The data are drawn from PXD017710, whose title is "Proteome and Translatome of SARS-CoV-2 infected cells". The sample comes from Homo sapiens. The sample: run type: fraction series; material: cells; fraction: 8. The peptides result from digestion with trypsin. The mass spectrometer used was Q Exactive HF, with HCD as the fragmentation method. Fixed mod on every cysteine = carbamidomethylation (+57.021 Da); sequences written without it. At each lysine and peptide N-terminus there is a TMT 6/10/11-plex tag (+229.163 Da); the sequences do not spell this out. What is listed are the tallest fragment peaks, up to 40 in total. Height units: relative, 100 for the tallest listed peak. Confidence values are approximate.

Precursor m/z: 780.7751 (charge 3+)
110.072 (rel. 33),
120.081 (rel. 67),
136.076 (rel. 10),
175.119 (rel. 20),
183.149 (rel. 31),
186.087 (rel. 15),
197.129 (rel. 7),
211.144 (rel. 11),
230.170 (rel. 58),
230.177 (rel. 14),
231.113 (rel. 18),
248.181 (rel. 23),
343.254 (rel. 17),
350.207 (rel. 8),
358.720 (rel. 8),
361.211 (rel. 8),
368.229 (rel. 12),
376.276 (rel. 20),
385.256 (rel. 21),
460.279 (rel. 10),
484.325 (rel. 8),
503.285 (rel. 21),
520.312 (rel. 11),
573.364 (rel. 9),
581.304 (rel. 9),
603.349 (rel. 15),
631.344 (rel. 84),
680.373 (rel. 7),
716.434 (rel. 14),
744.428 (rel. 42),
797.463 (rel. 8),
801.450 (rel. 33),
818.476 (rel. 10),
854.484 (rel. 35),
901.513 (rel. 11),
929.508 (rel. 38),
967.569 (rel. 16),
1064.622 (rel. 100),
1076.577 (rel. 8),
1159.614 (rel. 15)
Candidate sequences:
1. LCQIGQFTVPLGGQQVPLR, 99%
Theoretical neutral mass: 2339.2987 Da; Matched intensity: 79%; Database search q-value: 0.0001; Species: Homo sapiens; Neutral mass: 2339.303 Da
Peaks accounted for: 120.081 [immonium F], 175.119 [y1], 183.149 [int PL-CO], 186.087 [int GQ], 197.129 [int VP], 211.144 [int PL], 230.170 [intact tag], 343.254 [b1], 368.229 [y3-NH3], 385.256 [y3], 484.325 [y4], 503.285 [b2], 581.304 [int PLGGQQ], 603.349 [a3], 631.344 [b3], 716.434 [a4], 744.428 [b4], 797.463 [y7], 801.450 [b5], 854.484 [y8], 901.513 [a6], 929.508 [b6], 967.569 [y9], 1064.622 [y10], 1076.577 [b7], 1159.614 [b8-H2O]